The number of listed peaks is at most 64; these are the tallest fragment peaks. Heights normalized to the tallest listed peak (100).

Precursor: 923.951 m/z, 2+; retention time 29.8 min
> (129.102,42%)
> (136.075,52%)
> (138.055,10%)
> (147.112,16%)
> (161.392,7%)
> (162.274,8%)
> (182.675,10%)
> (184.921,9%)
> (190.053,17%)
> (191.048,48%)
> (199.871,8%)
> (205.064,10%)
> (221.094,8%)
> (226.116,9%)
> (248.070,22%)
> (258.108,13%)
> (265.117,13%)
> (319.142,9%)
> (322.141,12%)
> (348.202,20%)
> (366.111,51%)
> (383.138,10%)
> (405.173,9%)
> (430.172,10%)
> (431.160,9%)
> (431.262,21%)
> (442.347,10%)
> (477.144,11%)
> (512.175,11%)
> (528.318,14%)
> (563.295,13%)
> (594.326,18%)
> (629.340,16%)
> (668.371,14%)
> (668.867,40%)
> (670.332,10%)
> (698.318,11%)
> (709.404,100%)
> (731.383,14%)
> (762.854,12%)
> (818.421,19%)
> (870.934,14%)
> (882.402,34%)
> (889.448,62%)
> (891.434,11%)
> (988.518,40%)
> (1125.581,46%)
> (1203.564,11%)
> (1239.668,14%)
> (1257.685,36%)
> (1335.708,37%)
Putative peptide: [+43.0058]-M[+15.9949]GYTPLHVASHYGNIK
Confidence: 99%
Calculated monoisotopic mass: 1845.8832 Da
Bonds covered: 11 of 15
Source protein: Ankyrin-1 (ANK1, P16157)
Location: 700-715
Neutral mass: 1845.887 Da
Labelled peaks: [(129.102, "y1-H2O"), (136.075, "imm. Y"), (147.112, "y1"), (191.048, "b1"), (221.094, "int. GY"), (248.070, "b2"), (265.117, "int. YT"), (322.141, "int. GYT"), (348.202, "int. PLH"), (383.138, "a3"), (431.262, "y4"), (512.175, "b4"), (563.295, "y10++"), (594.326, "y5"), (668.371, "y12++"), (731.383, "y6"), (818.421, "y7"), (889.448, "y8"), (988.518, "y9"), (1125.581, "y10"), (1335.708, "y12")]

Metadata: Origin (species): Homo sapiens. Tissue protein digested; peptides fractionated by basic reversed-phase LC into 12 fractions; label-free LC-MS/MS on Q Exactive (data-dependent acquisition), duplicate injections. Recorded for this sample: material: lung tissue; clinical group: adjacent non-tumor lung; method: label-free LC-MS/MS, Q Exactive, basic reversed-phase fractionation; fraction: bRPLC fraction 09. The peptides result from digestion with trypsin. Fragmentation = HCD.